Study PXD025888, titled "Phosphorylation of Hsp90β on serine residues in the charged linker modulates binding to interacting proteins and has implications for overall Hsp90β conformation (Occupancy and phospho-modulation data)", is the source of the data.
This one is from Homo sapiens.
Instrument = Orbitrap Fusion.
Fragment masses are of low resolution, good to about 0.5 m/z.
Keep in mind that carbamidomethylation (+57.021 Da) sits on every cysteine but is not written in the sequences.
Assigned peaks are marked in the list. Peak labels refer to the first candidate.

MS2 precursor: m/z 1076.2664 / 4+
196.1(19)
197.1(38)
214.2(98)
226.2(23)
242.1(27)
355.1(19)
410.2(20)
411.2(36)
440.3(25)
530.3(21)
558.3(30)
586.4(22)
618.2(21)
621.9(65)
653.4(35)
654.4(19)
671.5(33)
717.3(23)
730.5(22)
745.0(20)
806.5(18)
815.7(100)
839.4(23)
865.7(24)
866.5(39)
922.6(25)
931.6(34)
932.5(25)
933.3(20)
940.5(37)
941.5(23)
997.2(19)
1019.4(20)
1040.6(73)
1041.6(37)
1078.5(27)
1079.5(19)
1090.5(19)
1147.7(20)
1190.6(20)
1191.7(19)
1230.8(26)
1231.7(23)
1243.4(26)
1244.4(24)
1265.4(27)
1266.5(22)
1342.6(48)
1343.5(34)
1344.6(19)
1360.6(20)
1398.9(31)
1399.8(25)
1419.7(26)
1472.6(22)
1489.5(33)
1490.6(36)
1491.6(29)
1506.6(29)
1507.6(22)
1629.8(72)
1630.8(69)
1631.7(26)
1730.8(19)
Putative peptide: unknown
Measured neutral mass: 4301.036 Da